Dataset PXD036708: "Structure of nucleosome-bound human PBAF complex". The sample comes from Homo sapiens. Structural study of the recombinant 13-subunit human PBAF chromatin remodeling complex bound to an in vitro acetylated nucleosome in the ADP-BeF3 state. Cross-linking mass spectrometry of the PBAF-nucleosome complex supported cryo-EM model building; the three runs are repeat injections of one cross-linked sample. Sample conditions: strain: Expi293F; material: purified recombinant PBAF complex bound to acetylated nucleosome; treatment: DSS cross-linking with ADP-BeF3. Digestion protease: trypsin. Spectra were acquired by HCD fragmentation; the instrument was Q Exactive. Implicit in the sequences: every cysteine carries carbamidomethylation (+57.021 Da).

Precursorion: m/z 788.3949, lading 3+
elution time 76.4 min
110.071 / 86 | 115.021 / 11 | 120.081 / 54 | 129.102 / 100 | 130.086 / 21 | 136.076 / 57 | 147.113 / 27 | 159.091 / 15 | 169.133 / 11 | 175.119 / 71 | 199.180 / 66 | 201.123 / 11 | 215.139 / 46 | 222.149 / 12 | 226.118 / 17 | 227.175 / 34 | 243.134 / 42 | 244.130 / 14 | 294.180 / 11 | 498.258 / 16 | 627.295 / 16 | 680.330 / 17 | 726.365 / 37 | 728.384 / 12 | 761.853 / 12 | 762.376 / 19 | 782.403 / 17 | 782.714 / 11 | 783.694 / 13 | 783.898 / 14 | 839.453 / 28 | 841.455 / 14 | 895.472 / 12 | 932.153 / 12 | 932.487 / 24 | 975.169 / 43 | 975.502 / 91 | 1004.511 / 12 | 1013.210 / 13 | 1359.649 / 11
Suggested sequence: IELDKELYGPDNHLVEWHR, near certain, 99%
Modifications: none | Formula: C107H159N29O32 | Cleavages seen: 9 of 18 | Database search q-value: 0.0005 | From protein: SWI/SNF-related matrix-associated actin-dependent regulator of chromatin subfamily D member 2 (SMARCD2, Q92925) | Observed mass: 2362.163 Da | Residues whose order the peaks leave open: I1-E2, L3-E6, G9-H13, W17-H18
Annotated peaks:
imm(H) 110.071
y1 175.119
imm(Y) 136.076
a2 215.139
b2 243.134
y5 726.365
y6 839.453
parent-18^3 782.403
y11^2 680.330
y4 627.295
y3 498.258
imm(W) 159.091
b7 841.455
internal DK 244.130
b6 728.384
y12^2 761.853
b8 1004.511
y11 1359.649
parent-17^3 782.714